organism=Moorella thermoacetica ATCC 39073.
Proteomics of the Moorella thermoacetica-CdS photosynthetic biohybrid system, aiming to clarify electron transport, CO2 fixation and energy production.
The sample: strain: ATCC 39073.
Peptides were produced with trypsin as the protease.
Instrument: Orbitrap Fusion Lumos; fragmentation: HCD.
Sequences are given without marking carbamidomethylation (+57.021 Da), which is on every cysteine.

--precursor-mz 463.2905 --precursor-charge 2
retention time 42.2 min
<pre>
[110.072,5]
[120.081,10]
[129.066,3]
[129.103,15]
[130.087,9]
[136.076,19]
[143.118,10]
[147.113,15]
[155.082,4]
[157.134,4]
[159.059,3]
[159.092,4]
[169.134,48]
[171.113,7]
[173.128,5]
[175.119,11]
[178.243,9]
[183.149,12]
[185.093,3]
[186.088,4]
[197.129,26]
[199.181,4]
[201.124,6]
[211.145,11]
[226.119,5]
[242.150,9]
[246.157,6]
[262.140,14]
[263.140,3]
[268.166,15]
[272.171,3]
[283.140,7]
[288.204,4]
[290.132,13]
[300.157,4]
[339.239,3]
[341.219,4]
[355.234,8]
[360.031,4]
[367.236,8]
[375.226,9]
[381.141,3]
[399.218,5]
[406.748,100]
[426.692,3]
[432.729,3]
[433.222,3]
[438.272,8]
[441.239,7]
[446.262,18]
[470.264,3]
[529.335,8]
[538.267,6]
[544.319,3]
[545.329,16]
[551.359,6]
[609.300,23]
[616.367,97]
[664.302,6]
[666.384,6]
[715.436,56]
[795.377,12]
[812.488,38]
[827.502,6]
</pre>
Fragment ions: y8^2 = 406.75 | y6 = 616.37 | y7 = 715.44 | PV-CO internal = 169.13 | y8 = 812.49 | PV internal = 197.13 | y4 = 446.26 | y5 = 545.33 | y1 = 147.11 | y1-H2O = 129.10 | PVA internal = 268.17 | y2 = 262.14 | a2 = 183.15 | b2 = 211.15 | VA-CO internal = 143.12 | y3 = 375.23 | y1-NH3 = 130.09 | AVA internal = 242.15 | PVAVA internal = 438.27 | PVAV internal = 367.24 | AVAL internal = 355.23 | VA internal = 171.11 | b6 = 551.36 | VAVA internal = 341.22 | ALD internal = 300.16
Peptide matches:
1. IPVAVALDK, probability 99%
Modified residues: none; Molecular formula: C43H76N10O12; Monoisotopic mass: 924.5644 Da; Intensity explained: 70%; Bond coverage: 8 of 8; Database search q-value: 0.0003; Measured neutral mass: 924.566 Da; Residues whose order the peaks leave open: none